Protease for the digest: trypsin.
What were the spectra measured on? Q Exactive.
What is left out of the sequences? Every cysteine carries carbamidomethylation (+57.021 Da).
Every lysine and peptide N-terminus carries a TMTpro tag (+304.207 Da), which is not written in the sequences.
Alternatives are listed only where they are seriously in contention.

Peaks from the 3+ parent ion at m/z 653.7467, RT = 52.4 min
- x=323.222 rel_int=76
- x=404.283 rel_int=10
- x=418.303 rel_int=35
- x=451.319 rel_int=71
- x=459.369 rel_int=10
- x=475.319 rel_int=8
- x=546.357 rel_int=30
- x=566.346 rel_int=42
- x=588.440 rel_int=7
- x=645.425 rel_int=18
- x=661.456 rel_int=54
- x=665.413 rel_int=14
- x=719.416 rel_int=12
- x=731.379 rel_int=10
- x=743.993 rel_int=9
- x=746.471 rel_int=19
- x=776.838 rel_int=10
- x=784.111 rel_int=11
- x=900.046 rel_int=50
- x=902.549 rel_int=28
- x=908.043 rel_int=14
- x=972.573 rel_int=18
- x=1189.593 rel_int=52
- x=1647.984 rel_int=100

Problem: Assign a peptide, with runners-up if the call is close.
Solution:
* LQVTPEGRIPLK (confidence 99%)

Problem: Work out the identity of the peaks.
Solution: 451.319 y1, 661.456 y3, 418.303 b1, 546.357 b2, 645.425 b3, 746.471 b4, 972.573 b6

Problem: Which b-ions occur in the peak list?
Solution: b1, b2, b3, b4 and b6.

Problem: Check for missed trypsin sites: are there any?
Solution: The number of missed sites is 1: after R8.